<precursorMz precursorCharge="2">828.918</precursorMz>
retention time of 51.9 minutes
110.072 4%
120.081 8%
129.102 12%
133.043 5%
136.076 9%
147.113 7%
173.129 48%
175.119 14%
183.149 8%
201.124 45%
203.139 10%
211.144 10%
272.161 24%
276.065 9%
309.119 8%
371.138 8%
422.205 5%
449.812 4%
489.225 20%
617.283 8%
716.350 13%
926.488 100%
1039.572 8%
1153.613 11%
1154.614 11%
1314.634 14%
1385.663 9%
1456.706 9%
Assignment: TVAAC(cam)N(deam)LPIVQGPC(cam)R
Estimated probability: 99%
Formula: C69H117N21O22S2 | Calculated monoisotopic mass: 1655.8123 Da | Intensity explained: 78% | Bonds covered: 9 of 14
Matched peaks:
imm. C(cam) 133.04
a2 173.13
y1 175.12
LP-28 internal 183.15
b2 201.12
LP internal 211.14
b3 272.16
C(cam)N(deam) internal 276.07
y4 489.23
y5 617.28
y6 716.35
y8 926.49
y9 1039.57
y11 1314.63
y12 1385.66
y13 1456.71

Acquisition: Source organism: Equus caballus. Conditions of this sample: material: synovial fluid; extract: ProteoMiner depleted. The digestion used trypsin. Acquisition instrument: Q Exactive.